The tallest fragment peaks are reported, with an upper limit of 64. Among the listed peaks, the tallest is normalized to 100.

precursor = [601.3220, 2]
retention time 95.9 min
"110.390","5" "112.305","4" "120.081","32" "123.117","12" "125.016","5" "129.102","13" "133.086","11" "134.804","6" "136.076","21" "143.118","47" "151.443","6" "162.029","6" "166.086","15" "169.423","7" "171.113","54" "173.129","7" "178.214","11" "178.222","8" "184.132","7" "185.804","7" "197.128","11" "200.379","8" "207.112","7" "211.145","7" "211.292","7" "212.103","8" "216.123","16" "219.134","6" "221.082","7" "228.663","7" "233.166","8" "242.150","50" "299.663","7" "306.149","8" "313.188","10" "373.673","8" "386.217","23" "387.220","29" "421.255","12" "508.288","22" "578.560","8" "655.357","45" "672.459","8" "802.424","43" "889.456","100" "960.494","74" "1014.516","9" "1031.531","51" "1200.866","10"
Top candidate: GLAASFFSFRV - 99%
Matched intensity: 61%; Measured neutral mass: 1200.629 Da
Peaks accounted for: y3 +FRV 421.255 | y4 +S 508.288 | y5 +F 655.357 | y6 +F 802.424 | y7 +S 889.456 | y8 +A 960.494 | y9 +A 1031.531 | b2 +GL 171.113 | b3 +A 242.150 | b4 +A 313.188 | a2 143.118 | imm(F) 120.081

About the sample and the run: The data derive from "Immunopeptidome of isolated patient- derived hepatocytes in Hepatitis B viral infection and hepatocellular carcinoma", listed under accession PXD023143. Sampled organism(s): Homo sapiens. Sample details: extract: HLA-I bound peptides (immunoprecipitation). Prep note: protease digestion skipped. Peptides were fragmented with HCD and the spectra were recorded on Orbitrap Fusion Lumos.